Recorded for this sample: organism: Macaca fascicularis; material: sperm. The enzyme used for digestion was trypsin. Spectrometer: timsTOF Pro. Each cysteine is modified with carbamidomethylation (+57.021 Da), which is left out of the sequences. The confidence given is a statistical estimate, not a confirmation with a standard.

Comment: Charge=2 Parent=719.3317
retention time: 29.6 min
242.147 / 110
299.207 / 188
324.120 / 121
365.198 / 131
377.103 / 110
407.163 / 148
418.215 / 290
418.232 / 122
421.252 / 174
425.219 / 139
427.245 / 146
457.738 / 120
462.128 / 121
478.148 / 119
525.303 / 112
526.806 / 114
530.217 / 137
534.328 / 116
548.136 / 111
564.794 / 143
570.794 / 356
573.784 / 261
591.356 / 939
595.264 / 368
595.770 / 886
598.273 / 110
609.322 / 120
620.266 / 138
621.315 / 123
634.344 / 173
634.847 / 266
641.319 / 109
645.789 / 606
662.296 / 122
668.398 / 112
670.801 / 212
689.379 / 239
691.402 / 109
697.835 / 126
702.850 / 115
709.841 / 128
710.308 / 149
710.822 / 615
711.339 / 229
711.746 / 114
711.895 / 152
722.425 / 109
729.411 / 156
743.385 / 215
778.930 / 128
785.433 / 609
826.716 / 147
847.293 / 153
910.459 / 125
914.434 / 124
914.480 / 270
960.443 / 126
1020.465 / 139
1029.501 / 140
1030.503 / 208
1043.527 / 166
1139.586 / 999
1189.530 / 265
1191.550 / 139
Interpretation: FTCDEGHGIFVR (90%)
PTMs: only the fixed ones; Chemical formula: C63H92N18O19S; Calculated monoisotopic mass: 1436.6507 Da; Precursor error: -1.3 ppm; Explained intensity: 32%
Interpreted peaks:
mz,ion
421.252,y3
457.738,y8(2+)
462.128,int(CDEG)
534.328,y4
591.356,y5
595.264,y10(2+)
645.789,y11(2+)
710.822,prec-17(2+)
785.433,y7
847.293,b7
914.480,y8
1029.501,y9
1189.530,y10